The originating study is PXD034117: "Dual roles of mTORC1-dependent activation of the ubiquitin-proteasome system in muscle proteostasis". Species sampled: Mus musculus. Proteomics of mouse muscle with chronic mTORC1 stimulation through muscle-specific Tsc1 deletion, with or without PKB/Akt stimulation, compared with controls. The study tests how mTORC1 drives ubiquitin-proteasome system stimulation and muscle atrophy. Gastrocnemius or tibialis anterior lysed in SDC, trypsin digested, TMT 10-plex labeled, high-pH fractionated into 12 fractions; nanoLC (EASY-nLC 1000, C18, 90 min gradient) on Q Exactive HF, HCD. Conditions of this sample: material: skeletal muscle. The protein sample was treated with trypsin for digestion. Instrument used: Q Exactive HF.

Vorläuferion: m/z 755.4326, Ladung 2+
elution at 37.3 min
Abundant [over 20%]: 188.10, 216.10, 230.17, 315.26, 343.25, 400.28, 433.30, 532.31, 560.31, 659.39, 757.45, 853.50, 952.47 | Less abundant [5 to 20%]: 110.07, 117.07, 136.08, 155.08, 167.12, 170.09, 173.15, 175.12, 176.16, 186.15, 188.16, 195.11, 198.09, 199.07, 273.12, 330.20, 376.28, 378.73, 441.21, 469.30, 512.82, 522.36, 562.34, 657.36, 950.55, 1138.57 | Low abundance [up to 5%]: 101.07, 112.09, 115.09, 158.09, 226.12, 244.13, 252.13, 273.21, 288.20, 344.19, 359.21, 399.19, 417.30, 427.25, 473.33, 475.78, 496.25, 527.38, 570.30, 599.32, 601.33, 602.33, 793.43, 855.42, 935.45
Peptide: [+229.1629]-LGC[+57.0215]PPPPEGK[+229.1629] 99%
Mods: a TMT 6/10/11-plex tag on the N-terminus, carbamidomethylation on C3 and a TMT 6/10/11-plex tag on K10
Calculated monoisotopic mass: 1508.8427 Da
Mass error: +5.3 ppm
Backbone bonds with an ion: 9 of 9
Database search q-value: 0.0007
Protein match: Histidine-rich glycoprotein (Hrg, Q9ESB3)
Species: Mus musculus
Neutral mass: 1508.851 Da
Residues whose order the peaks leave open: none
Matched peaks:
376.28 y1+
433.30 y2+
562.34 y3+
659.39 y4+
378.73 y5++
853.50 y6+
427.25 y6++
950.55 y7+
475.78 y7++
343.25 b1+
400.28 b2+
560.31 b3+
657.36 b4+
315.26 a1+
532.31 a3+
230.17 whole tag